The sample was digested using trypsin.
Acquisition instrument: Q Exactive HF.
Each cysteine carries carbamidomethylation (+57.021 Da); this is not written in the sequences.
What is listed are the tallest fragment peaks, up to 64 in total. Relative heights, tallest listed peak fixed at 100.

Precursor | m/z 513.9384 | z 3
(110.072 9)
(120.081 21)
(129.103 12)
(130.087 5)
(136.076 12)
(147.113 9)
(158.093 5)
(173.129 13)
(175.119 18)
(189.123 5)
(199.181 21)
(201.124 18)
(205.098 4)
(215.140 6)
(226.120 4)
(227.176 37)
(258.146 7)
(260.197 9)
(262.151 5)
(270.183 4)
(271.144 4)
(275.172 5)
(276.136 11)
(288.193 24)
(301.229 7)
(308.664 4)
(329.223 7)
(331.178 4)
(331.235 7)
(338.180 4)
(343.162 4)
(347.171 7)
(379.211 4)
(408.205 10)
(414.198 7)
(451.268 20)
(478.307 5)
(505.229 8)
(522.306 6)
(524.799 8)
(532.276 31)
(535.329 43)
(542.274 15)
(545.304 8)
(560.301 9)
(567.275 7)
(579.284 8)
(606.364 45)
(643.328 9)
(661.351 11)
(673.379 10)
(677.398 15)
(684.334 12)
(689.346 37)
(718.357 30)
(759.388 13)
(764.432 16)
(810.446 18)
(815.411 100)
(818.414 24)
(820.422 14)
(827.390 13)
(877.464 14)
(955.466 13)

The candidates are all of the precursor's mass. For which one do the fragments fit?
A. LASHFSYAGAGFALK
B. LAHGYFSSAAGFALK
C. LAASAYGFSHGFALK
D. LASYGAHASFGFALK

Option B.

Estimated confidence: 99%
Identified fragments:
y6 606.364
y5 535.329
b6 689.346
imm. F 120.081
y8 764.432
b5 542.274
y7 677.398
y1-18 129.103
imm. Y 136.076
AGF internal 276.136
a6 661.351
y1 147.113
imm. H 110.072
y2 260.197
AAGF internal 347.171
y3 331.235
y4 478.307
y1-17 130.087
b4 379.211